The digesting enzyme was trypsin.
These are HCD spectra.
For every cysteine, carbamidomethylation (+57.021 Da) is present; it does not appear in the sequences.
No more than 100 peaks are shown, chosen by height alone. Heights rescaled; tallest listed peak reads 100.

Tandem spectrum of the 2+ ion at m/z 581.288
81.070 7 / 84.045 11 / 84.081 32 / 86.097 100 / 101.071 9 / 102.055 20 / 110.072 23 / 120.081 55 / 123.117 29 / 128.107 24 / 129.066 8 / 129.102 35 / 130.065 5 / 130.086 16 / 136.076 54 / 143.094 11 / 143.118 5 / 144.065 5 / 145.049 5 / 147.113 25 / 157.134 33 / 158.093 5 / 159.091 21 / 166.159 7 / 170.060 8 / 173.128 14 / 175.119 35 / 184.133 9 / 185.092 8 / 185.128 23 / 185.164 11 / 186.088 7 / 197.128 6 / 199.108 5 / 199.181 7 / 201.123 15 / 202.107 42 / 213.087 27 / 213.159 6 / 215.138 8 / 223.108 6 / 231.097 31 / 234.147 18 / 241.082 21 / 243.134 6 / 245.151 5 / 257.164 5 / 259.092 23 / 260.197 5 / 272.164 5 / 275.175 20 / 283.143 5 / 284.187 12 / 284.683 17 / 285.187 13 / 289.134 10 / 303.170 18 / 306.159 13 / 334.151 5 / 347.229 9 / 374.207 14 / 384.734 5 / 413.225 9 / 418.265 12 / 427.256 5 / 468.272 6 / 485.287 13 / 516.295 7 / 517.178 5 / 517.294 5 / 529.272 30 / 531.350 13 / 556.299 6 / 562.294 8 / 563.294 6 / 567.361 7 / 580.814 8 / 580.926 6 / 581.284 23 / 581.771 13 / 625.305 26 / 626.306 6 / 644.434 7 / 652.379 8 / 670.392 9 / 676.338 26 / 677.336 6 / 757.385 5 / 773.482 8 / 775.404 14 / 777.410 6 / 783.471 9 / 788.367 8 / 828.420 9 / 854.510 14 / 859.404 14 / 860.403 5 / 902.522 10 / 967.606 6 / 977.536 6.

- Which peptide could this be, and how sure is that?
  WFALDPQER
ID confidence: 0.95

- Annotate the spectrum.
  175.119 (y1), 529.272 (y4), 757.385 (y6), 828.420 (y7), 334.151 (b2), 158.093 (y1-NH3), 306.159 (a2), 581.284 (p++), 84.045 (imm E-H2O), 86.097 (imm L/I), 101.071 (imm Q), 102.055 (imm E), 120.081 (imm F), 159.091 (imm W)

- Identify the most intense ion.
  The m/z 86.097 peak is imm L/I, meaning the immonium ion of leucine or isoleucine.

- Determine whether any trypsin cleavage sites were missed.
  No site was missed.

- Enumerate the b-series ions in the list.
  b2.